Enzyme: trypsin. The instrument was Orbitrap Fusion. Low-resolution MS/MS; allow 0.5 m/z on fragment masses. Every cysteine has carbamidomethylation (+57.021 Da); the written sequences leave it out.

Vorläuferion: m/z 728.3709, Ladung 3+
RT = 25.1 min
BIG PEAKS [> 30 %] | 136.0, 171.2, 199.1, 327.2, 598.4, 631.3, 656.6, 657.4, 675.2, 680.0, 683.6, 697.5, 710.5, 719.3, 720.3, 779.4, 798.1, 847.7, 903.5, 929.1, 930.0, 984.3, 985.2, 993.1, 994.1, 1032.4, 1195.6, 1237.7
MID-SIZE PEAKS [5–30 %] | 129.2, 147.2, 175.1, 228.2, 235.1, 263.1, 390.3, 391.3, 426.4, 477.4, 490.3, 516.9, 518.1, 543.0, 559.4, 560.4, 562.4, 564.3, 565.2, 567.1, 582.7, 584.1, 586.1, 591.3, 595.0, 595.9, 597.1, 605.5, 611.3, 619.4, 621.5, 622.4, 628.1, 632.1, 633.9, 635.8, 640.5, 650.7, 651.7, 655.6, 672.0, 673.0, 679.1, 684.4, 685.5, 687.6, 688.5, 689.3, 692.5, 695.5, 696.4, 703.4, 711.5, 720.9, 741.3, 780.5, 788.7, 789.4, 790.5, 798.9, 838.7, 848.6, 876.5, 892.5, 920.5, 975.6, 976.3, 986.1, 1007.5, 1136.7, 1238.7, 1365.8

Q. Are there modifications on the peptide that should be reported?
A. No, none to report.

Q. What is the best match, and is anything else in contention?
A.
#1 VVQYVNDKTEDLSQSSSKR [very strong]

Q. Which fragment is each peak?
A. 929.1 -> y(16)++; 171.2 -> a(2)+; 993.1 -> y(17)++; 798.1 -> y(14)++; 847.7 -> y(15)++; 683.6 -> y(12)++; 779.4 -> y(7)+; 327.2 -> b(3)+; 1237.7 -> y(11)+; 199.1 -> b(2)+; 136.0 -> imm(Y); 477.4 -> y(4)+; 175.1 -> y(1)+; 892.5 -> y(8)+; 564.3 -> y(5)+; 741.3 -> y(13)++; 692.5 -> y(6)+; 490.3 -> b(4)+; 1238.7 -> y(11)+ isotope; 390.3 -> y(3)+; 780.5 -> y(7)+ isotope; 1136.7 -> y(10)+; 1365.8 -> y(12)+; 703.4 -> b(6)+; 1007.5 -> y(9)+; 619.4 -> y(11)++

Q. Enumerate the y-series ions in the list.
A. y1, y3, y4, y5, y6, y7, y8, y9, y10, y11, y12, y13, y14, y15, y16 and y17.

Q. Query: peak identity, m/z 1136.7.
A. m/z 1136.7 = y(10)+; the last 10 residues (EDLSQSSSKR), charge 1+.